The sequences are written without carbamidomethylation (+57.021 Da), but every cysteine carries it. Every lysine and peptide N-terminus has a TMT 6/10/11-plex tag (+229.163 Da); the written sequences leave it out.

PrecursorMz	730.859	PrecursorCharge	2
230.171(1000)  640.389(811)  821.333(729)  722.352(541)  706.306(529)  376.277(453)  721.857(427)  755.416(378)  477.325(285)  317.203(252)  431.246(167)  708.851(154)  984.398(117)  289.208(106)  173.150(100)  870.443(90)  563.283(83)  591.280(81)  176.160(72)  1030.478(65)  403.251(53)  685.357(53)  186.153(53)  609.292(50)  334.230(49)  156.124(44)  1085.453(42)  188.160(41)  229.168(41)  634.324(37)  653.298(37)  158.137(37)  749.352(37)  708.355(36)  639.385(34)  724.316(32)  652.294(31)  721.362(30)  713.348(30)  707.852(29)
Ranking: {"SNCDDYTK": "confident"}
Calculated monoisotopic mass: 1459.7019 Da
Share of listed intensity explained: 86%
Protein: Uncharacterized protein (CHLRE_13g577352v5, A0A2K3D081)
Measured neutral mass: 1459.703 Da
Residues whose order the peaks leave open: none
Annotated peaks: tag ion 230.171, a1 289.208, b1 317.203, y1 376.277, a2 403.251, b2 431.246, y2 477.325, a3 563.283, b3 591.280, y3 640.389, b4 706.306, precursor-18^2 721.857, precursor-17^2 722.352, y4 755.416, b5 821.333, y5 870.443, b6 984.398, y6 1030.478, b7 1085.453

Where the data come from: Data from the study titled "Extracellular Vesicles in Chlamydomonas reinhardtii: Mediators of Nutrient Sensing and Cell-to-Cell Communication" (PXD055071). Sample organism: Chlamydomonas reinhardtii. Sample conditions: material: extracellular vesicles from culture medium. enzyme=trypsin. Recorded with HCD fragmentation (instrument: Orbitrap Fusion).